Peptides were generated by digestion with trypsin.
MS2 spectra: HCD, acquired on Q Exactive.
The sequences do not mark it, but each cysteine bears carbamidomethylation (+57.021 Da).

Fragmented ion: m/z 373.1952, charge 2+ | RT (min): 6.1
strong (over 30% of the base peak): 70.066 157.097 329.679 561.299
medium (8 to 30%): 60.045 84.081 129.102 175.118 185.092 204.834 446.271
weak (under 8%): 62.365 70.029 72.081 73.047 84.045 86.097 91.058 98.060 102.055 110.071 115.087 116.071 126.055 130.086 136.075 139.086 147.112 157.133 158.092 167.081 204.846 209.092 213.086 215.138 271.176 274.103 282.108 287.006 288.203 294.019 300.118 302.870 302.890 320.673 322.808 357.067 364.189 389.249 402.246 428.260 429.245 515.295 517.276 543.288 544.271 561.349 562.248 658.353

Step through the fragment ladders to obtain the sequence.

The uncharged mass of the precursor at m/z 373.1952 (2+) is 744.376 Da.

y ladder (C-terminus first), start = water + proton (19.018):
y1 175.118: +156.100 = R
y2 288.203: +113.085 = L/I
y3 389.249: +101.046 = T
y4 446.271: +57.022 = G
y5 561.299: +115.028 = possibly D
y6 658.353: +97.054 = P
Last y ion to whole peptide (MH+): 87.03 = S

Here is the b series, read from the N-terminus and starting from a proton (1.007):
b2 185.092: +184.085 = perhaps P + S (order unknown)
b3 300.118: +115.026 = possibly D

Sequence with mass gaps: SP[115.026]GTLR. Each L may be isoleucine.

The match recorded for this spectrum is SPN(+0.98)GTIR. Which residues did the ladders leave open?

N(+0.98) accounts for the 115.026 gap (calc. 115.027).
Total: 744.377 Da calculated, 744.376 Da from the precursor.

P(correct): 99%
Peak labels: y1 = 175.118, y2 = 288.203, y3 = 389.249, y4 = 446.271, y5 = 561.299, y6 = 658.353, y6²⁺ = 329.679, b2 = 185.092, b3 = 300.118, y1-NH3 = 158.092, y2-NH3 = 271.176, y4-H2O = 428.260, y4-NH3 = 429.245, y5-H2O = 543.288, y5-NH3 = 544.271, y6-H2O²⁺ = 320.673, b2-H2O = 167.081, b3-H2O = 282.108, a1 = 60.045, a2 = 157.097, precursor-H2O²⁺ = 364.189, internal PN(+0.98) = 213.086, internal TI = 215.138, internal N(+0.98)GT = 274.103, immonium P = 70.066, immonium L/I = 86.097